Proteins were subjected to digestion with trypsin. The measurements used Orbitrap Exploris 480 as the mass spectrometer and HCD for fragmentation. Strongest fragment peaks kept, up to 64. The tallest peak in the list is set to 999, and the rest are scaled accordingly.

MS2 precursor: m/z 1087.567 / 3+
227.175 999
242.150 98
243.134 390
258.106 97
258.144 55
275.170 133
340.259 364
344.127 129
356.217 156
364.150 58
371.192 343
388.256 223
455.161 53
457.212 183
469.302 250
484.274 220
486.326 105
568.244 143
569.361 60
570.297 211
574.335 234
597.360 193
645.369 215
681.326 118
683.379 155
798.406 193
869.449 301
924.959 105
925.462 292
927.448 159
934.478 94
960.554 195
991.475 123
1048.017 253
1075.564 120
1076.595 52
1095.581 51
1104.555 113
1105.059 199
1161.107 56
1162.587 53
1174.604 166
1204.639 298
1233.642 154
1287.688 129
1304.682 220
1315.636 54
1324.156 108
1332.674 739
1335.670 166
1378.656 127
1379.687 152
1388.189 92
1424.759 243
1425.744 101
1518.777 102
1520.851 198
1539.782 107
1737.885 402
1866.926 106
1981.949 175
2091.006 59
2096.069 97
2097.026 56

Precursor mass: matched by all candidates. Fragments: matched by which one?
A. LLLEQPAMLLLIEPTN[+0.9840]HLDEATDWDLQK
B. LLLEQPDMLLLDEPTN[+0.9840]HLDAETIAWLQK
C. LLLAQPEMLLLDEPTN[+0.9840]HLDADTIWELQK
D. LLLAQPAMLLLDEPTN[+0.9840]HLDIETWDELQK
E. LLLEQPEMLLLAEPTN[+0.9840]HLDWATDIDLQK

Candidate B. How many b and y ions does each candidate match? 8 for A, 21 for B, 4 for C, 4 for D and 8 for E.

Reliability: 95%
Explained peaks: 275.170: y2 | 388.256: y3 | 574.335: y4 | 645.369: y5 | 1174.604: y10 | 1287.688: y11 | 1424.759: y12 | 1539.782: y13 | 1737.885: y15 | 869.449: y15++ | 1866.926: y16 | 1981.949: y17 | 991.475: y17++ | 1048.017: y18++ | 1104.555: y19++ | 1161.107: y20++ | 1332.674: y23++ | 227.175: b2 | 340.259: b3 | 469.302: b4 | 597.360: b5 | 258.144: y2-NH3 | 924.959: y16-H2O++ | 925.462: y16-NH3++ | 1324.156: y23-NH3++ | 1388.189: y24-NH3++ | 1335.670: b24-NH3++ | 242.150: int LQ | 243.134: int LE | 258.106: int EQ | 344.127: int PDM | 356.217: int LLE | 371.192: int LEQ | 457.212: int PDML | 484.274: int LLEQ | 570.297: int PDMLL | 683.379: int PDMLLL | 1105.059: y19++ iso1